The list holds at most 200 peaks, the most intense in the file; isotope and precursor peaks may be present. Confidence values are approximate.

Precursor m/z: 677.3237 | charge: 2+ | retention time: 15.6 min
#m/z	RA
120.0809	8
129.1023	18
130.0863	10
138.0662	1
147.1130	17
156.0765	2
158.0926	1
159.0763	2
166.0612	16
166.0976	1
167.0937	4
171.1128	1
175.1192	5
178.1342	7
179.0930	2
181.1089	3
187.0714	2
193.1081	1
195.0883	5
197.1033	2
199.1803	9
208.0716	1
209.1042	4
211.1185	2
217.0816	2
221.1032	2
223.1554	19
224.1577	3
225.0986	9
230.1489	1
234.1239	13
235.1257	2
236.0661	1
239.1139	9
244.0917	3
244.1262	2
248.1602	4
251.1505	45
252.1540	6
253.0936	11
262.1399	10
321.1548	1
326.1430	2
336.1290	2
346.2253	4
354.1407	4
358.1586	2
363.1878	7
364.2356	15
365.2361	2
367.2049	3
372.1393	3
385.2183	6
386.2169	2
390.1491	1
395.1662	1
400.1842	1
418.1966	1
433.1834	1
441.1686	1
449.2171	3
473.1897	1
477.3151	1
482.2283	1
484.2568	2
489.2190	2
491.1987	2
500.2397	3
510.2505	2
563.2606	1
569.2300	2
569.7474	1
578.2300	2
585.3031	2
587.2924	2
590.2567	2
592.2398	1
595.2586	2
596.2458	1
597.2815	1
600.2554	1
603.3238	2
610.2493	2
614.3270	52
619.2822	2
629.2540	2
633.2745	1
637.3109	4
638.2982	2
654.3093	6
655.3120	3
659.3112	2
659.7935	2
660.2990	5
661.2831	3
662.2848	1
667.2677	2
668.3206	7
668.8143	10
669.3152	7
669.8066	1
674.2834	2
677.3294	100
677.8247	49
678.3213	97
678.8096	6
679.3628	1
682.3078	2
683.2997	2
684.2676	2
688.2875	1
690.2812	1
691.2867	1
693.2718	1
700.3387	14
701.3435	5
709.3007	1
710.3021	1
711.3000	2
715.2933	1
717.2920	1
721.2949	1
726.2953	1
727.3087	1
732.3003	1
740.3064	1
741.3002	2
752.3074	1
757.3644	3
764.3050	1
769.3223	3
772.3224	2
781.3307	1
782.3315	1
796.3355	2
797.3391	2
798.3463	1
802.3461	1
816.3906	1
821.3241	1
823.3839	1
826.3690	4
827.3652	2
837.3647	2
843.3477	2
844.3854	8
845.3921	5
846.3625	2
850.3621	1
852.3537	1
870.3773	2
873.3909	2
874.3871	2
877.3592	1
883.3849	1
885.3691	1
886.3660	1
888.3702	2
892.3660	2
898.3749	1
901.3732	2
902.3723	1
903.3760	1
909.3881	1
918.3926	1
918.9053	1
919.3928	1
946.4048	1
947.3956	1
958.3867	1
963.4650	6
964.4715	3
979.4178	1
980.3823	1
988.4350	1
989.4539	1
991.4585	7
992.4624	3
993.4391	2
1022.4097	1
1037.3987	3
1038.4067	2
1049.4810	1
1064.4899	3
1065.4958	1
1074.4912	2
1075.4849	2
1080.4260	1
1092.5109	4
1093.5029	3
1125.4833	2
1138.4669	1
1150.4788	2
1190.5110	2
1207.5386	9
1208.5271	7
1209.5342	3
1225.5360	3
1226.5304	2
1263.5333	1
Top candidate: RAQQTDGSFTDK
Match probability: 99%
PTMs: none | Molecular formula: C55H88N18O22 | Calculated monoisotopic mass: 1352.6321 Da | Mass error: +0.6 ppm | Matched intensity: 22% | Cleavages seen: 8 of 11 | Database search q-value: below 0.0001 | Residues whose order the peaks leave open: R1-Q4
Marked peaks:
129.10: y1-H2O
147.11: y1
700.34: b6
262.14: y2
668.81: precursor-NH3^2+
130.09: y1-NH3
1207.54: b11
844.39: b8
120.08: Imm-F
668.32: precursor-H2O^2+
669.32: precursor-NH3^2+ iso1
991.46: b9
363.19: y3
654.31: y6
963.47: a9
701.34: b6 iso1
845.39: b8 iso1
1092.51: b10
826.37: b8-H2O
757.36: b7
655.31: y6 iso1
964.47: a9 iso1
992.46: b9 iso1
769.32: y7
827.37: b8-H2O iso1
510.25: y4
585.30: b5
595.26: b11-H2O^2+
1190.51: b11-NH3
683.30: b6-NH3
1075.48: b10-NH3
484.26: b4
1074.49: b10-H2O
244.13: y2-H2O
870.38: y8
211.12: b2-NH3
590.26: y11-H2O^2+
752.31: y7-NH3
816.39: a8
597.28: y5

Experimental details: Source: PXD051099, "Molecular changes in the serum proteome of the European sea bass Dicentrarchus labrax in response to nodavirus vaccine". Sampled organism(s): Dicentrarchus labrax. The sample: material: blood serum. Proteins were cut into peptides with trypsin. Mass spectrometer: Orbitrap Exploris 480.